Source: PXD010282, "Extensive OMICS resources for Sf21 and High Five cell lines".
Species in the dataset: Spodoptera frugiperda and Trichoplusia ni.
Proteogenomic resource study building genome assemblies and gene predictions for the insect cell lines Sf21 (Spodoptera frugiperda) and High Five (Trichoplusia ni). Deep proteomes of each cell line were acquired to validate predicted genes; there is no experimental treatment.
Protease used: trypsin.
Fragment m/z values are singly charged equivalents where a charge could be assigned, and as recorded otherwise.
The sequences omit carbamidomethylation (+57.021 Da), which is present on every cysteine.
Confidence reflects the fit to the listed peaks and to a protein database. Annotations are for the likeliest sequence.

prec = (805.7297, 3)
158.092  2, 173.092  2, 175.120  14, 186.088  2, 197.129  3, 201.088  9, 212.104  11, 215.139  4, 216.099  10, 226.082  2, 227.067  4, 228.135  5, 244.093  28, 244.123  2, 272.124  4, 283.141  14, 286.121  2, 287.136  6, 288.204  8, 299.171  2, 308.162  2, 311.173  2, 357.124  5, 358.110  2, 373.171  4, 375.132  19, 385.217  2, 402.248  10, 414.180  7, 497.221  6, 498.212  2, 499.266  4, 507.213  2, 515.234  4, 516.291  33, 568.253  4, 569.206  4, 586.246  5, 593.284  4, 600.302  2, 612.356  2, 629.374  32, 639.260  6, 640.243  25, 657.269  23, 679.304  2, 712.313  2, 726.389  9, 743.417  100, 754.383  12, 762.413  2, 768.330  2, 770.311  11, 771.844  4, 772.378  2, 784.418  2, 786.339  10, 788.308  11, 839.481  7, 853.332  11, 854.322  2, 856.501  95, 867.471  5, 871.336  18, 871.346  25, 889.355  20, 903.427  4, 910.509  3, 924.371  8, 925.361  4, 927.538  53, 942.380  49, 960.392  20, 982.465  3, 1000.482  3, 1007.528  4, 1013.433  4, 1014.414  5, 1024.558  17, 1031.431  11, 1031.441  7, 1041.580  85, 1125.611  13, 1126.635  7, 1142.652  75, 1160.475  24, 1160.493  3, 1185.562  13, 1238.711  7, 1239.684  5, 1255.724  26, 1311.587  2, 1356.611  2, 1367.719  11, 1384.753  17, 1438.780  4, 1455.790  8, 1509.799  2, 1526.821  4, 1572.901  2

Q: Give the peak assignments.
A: 743.417 y6, 856.501 y7, 1041.580 y9, 927.538 y8, 942.380 b9-H2O, 516.291 y4, 629.374 y5, 244.093 b2, 1255.724 y11, 640.243 b6-NH3, 871.346 b8-H2O, 1160.475 b11, 657.269 b6, 889.355 b8, 960.392 b9, 375.132 b3, 1024.558 y9-NH3, 1384.753 y12, 175.120 y1, 283.141 internal PNA, 1125.611 y10-NH3, 212.104 internal PN, 788.308 b7, 1367.719 y12-NH3, 1031.431 b10, 402.248 y3, 216.099 a2, 201.088 internal AE, 726.389 y6-NH3, 288.204 y2, 1455.790 y13, 414.180 internal MPNA, 839.481 y7-NH3, 639.260 b6-H2O, 287.136 internal TNA, 357.124 b3-H2O, 1014.414 b10-NH3, 228.135 internal LN, 227.067 b2-NH3, 569.206 b5-NH3, 499.266 y4-NH3, 1438.780 y13-NH3, 215.139 internal LT, 1526.821 y14, 373.171 internal TAAE, 272.124 internal AAE, 910.509 y8-NH3, 197.129 internal LT-H2O, 158.092 y1-NH3, 385.217 y3-NH3, 299.171 internal NAL, 173.092 internal TA, 358.110 b3-NH3, 226.082 b2-H2O, 186.088 internal NA, 1509.799 y14-NH3

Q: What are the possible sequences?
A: QDMPNAMTAAELTNALNLNNLR
Confidence: confident

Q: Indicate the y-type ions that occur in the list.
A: y1, y2, y3, y4, y5, y6, y7, y8, y9, y11, y12, y13 and y14.

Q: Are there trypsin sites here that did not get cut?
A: None were missed.

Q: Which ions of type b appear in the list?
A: b2, b3, b6, b7, b8, b9, b10 and b11.

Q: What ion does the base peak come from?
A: m/z 743.417 is identified as y6, representing the last 6 residues (NLNNLR), charge 1+.